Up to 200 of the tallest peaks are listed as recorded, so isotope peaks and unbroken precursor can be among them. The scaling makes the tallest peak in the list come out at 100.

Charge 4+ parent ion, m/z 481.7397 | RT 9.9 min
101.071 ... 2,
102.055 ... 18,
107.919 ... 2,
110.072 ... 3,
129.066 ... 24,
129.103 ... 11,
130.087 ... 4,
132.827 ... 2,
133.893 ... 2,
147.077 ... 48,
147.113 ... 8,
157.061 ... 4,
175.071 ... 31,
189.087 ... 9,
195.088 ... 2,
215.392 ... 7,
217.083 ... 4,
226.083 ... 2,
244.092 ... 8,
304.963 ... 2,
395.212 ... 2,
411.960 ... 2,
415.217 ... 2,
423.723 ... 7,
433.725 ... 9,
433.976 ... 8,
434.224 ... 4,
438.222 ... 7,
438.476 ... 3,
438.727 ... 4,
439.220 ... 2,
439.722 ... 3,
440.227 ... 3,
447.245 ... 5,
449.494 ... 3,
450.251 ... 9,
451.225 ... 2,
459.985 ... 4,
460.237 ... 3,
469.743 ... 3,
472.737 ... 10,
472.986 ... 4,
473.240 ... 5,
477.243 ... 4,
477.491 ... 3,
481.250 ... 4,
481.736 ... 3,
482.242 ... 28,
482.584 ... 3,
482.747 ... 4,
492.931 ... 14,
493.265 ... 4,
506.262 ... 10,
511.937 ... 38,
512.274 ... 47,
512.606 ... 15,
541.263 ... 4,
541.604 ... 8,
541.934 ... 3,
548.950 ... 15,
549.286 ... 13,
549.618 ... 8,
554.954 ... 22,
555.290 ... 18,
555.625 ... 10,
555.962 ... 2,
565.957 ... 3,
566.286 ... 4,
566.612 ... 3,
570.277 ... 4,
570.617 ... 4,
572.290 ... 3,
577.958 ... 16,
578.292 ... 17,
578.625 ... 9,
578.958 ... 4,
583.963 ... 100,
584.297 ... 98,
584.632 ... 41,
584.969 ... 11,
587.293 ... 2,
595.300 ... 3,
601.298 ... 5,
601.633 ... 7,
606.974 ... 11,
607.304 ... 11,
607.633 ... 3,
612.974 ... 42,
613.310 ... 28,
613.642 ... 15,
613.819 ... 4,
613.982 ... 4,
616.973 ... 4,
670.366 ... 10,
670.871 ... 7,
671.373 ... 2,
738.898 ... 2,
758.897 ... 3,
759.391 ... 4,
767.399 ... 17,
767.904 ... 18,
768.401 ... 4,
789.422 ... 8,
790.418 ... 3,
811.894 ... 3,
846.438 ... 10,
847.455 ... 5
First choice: SSSEGHLRSHGPSRSQSK
Reliability: 0.99
Modified residues: none
Elemental formula: C76H126N30O29
Calculated mass: 1922.9307 Da
Cleavages seen: 9 of 17
Source protein: Protein piccolo (Pclo, Q9QYX7)
Assignments:
583.963: y16^3
584.297: y16^3+i
147.077: a2
512.274: y14^3+i
612.974: y17^3
584.632: y16^3+2i
511.937: y14^3
175.071: b2
613.310: y17^3+i
554.954: y15^3
767.904: y14^2+i
102.055: imm(E)
555.290: y15^3+i
767.399: y14^2
512.606: y14^3+2i
613.642: y17^3+2i
492.931: y13^3
584.969: y16^3+3i
129.103: y1-H2O
670.366: y12^2
555.625: y15^3+2i
846.438: y8
189.087: int(SE-CO)
789.422: y7
147.113: y1
244.092: b3-H2O
670.871: y12^2+i
423.723: y8^2
438.222: y16^4
447.245: y12^3
493.265: y13^3+i
438.727: y16^4+2i
130.087: y1-NH3
459.985: y17^4
157.061: b2-H2O
768.401: y14^2+2i
477.243: precursor-H2O^4
217.083: int(SE)
613.982: y17^3+3i
110.072: imm(H)
758.897: y14-NH3^2
481.736: precursor^4
790.418: y7+i
438.476: y16^4+i
477.491: precursor-NH3^4
460.237: y17^4+i
555.962: y15^3+3i
738.898: y13^2
101.071: imm(Q)
395.212: y7^2
195.088: int(GH)
415.217: y8-NH3^2
671.373: y12^2+2i

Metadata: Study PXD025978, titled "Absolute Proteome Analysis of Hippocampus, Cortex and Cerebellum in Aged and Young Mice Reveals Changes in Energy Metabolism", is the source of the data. Sample origin: Mus musculus. Recorded for this sample: strain: C57BL/10J; extract: SDS lysate, MED FASP LysC and trypsin digest. Cleavage enzyme: trypsin. Instrument: Q Exactive HF, HCD.